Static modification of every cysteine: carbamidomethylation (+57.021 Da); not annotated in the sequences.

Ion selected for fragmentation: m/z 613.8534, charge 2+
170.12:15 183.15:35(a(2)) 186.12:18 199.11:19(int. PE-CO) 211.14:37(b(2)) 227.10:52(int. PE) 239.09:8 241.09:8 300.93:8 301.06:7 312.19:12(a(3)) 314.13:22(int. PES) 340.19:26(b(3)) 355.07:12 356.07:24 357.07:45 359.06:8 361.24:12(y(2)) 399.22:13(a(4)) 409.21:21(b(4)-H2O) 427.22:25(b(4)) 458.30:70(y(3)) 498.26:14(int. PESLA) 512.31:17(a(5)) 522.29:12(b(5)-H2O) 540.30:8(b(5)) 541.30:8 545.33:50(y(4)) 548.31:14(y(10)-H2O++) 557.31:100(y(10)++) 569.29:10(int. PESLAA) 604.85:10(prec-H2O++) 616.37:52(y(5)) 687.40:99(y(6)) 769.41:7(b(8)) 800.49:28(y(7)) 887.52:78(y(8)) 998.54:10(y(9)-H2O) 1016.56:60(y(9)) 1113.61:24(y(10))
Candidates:
* LPESLAASPK[+86.0368]K (confidence 0.90)
Mods: hydroxyisobutyrylation on K10
Formula: C55H95N13O18
Calculated monoisotopic mass: 1225.6918 Da
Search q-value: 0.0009
Precursor neutral mass: 1225.692 Da
Order not shown by the fragments: K10-K11

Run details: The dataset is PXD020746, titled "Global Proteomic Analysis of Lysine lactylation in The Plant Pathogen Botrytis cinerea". Recorded for this sample: organism: Botrytis cinerea; strain: B05.10; material: mycelium; genotype: wild type; medium: YEPD; extract: anti-lactyllysine enriched tryptic peptides. Proteolytic enzyme: trypsin. The measurements used Q Exactive HF as the mass spectrometer and HCD for fragmentation.